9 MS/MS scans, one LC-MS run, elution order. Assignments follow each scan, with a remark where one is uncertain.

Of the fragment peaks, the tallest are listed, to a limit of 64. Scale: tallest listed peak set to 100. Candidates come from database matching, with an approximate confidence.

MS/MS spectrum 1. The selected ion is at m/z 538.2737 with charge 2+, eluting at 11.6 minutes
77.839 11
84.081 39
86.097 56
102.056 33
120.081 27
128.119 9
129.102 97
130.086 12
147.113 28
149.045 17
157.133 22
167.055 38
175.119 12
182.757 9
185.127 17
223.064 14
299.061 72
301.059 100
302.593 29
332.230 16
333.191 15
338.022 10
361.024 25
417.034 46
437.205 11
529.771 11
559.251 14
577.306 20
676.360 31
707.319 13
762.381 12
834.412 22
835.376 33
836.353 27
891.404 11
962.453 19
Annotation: y1-H2O at 129.10 | imm. L/I at 86.10 | imm. K-NH3 at 84.08 | imm. E at 102.06 | y1 at 147.11 | a2 at 157.13 | y8 at 962.45 | b2 at 185.13 | y2 at 333.19 | y6 at 762.38 | y1-NH3 at 130.09 | y7-H2O²⁺ at 437.21 | y7 at 891.40
Best match: LAEKDGEWK (good, 90%)
Modifications: none | Chemical formula: C48H74N12O16

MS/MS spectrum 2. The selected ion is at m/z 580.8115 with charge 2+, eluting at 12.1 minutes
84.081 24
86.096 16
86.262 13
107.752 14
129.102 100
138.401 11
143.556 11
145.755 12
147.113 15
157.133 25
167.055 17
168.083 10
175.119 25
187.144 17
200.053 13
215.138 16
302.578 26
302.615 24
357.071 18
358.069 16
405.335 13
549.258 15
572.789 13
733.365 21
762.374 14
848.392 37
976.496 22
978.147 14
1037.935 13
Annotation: none made
Best match: no reliable match

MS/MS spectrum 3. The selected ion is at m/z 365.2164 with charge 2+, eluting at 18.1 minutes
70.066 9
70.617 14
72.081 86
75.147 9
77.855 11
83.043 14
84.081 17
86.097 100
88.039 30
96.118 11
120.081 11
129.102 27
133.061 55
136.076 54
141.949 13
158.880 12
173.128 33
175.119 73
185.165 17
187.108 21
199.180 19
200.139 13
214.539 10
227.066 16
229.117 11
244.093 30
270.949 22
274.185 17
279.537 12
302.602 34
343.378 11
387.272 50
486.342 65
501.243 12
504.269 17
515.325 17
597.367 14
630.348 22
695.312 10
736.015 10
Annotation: none made
Best match: no reliable match

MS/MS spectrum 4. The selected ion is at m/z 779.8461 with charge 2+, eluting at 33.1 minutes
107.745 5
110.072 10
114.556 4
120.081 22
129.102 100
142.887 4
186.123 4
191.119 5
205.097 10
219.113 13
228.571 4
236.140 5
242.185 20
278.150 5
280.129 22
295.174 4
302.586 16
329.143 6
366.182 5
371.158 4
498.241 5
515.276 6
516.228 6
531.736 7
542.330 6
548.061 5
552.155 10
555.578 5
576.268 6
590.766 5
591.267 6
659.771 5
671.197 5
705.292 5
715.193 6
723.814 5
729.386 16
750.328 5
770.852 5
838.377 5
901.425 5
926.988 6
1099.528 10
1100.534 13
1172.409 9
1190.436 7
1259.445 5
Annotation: none made
Best match: none found

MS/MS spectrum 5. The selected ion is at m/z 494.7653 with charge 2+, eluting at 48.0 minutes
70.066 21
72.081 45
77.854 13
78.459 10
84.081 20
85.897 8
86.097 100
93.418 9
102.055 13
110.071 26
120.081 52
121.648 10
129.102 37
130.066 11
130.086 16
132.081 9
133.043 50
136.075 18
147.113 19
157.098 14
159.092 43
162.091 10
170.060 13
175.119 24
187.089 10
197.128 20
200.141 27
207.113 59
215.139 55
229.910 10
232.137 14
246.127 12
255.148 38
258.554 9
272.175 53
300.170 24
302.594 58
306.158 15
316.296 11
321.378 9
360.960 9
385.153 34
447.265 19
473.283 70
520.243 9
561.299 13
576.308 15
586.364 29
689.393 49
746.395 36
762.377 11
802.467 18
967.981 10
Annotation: imm. L/I at 86.10 | y5 at 473.28 | a2 at 215.14 | imm. C(cam) at 133.04 | y7 at 746.40 | b3-H2O at 385.15 | y6 at 586.36 | y1 at 175.12 | y2 at 232.14 | a1 at 102.06
Best match: EIC[Carbamidomethyl]LGALGR (good, 90%)
Modifications: carbamidomethylation on C3 | Chemical formula: C41H73N13O13S

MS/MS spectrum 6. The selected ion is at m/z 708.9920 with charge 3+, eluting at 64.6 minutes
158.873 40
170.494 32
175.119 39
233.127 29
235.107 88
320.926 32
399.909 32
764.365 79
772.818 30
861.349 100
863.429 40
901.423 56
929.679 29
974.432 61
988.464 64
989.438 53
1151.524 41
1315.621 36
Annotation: b8 at 861.35 | a2 at 235.11 | b9 at 974.43 | y7 at 901.42 | y9 at 1151.52
Best match: DFVGHSM[Oxidation]ALYSSDEYFLK (tentative, 60%)

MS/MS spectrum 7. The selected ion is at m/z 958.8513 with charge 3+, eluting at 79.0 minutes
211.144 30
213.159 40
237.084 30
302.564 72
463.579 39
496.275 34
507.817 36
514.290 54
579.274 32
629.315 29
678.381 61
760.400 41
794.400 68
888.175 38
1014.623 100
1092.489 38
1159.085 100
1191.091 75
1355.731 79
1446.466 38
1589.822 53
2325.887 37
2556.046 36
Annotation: y9 at 1014.62 | y12 at 1355.73 | y21²⁺ at 1191.09 | y12²⁺ at 678.38 | y14 at 1589.82 | b2 at 213.16 | y9²⁺ at 507.82
Best match: IVAPIPGM[Oxidation]YVEVSFPEDPSKTTIIVR (tentative, 60%)

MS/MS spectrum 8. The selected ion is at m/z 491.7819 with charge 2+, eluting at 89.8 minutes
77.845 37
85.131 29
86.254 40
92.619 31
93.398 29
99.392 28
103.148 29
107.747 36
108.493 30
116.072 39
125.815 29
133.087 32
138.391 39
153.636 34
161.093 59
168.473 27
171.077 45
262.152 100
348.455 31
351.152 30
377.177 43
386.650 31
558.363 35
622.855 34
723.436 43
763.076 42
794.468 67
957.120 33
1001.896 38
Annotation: none made
Best match: unidentified

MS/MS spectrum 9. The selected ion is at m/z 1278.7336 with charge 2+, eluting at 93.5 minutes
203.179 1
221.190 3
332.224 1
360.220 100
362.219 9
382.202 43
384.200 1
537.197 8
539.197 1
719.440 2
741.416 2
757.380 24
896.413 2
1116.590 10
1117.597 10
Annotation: none made
Best match: unidentified

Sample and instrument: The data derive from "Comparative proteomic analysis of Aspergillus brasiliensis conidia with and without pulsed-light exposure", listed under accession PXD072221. Source species: Aspergillus brasiliensis CBS 101740. The sample: strain: CBS 101740; material: conidia; treatment: untreated control; dose: 0 J/cm2. Enzyme used for proteolysis: trypsin. Note that the instrument was Q Exactive HF.